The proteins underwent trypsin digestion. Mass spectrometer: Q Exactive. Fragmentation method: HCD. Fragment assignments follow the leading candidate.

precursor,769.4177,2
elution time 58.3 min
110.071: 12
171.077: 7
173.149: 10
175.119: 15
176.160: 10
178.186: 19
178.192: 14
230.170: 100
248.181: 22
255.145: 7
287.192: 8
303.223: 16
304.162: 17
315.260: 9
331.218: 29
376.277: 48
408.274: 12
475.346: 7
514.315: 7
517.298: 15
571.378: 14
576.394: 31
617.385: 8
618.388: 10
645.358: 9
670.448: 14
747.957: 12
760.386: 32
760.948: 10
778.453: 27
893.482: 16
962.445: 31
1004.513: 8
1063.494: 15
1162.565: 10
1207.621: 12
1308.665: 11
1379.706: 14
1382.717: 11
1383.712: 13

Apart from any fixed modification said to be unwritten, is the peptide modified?
Yes, a TMT 6/10/11-plex tag on the N-terminus and a TMT 6/10/11-plex tag on K9.

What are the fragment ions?
y1 at 376.277, y2 at 475.346, y3 at 576.394, y5 at 778.453, y6 at 893.482, y8 at 1207.621, b1 at 331.218, b2 at 517.298, b3 at 645.358, b4 at 760.386, b6 at 962.445, b7 at 1063.494, b8 at 1162.565, y7-NH3 at 1004.513, a1 at 303.223, tag ion at 230.170

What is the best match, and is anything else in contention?
[TMT6plex]-TWQDSDTVK[TMT6plex] - 99%

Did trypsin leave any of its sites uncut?
Count: 0.

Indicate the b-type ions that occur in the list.
b1, b2, b3, b4, b6, b7 and b8.

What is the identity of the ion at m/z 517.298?
The peak at m/z 517.298 is b2: the first 2 residues (TW), charge 1+.

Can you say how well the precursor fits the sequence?
We calculate m/z 769.4168, so the error is +1.2 ppm.